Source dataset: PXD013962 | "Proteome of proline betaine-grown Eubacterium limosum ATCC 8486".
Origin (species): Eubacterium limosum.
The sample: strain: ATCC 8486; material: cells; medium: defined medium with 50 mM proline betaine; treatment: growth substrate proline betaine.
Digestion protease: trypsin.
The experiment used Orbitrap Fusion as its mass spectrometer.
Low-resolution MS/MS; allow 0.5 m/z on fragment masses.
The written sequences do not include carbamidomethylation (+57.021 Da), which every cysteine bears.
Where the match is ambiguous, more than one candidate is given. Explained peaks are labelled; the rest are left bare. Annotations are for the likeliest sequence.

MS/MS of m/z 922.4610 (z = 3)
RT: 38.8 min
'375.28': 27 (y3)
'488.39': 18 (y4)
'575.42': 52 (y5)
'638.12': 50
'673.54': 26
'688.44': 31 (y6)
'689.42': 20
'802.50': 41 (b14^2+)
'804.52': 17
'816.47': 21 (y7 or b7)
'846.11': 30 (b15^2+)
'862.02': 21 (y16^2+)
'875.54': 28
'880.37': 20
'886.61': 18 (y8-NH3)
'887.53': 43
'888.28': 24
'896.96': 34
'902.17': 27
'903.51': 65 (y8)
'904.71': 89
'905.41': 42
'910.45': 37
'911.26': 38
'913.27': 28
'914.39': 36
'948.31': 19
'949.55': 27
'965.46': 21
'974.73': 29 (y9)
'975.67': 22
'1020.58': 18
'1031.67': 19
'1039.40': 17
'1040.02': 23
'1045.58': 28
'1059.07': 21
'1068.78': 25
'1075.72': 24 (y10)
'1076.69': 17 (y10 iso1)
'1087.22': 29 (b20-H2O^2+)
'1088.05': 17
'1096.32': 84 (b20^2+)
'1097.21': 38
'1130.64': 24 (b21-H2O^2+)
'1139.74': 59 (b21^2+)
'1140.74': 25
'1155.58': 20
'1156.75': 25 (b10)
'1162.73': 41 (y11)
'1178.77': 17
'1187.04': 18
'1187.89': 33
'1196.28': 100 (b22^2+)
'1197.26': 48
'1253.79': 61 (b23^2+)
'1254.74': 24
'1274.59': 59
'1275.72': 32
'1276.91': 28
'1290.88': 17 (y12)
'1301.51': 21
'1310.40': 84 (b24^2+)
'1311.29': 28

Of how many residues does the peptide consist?
Residue count: 25.

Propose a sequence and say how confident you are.
LDESNKENIIGMMQSTASQISLDLK
Certainty: secure
Other possibilities: none

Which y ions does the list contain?
y3, y4, y5, y6, y8, y9, y10, y11, y12 and y16.

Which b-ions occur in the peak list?
b10, b14, b15, b20, b21, b22, b23 and b24.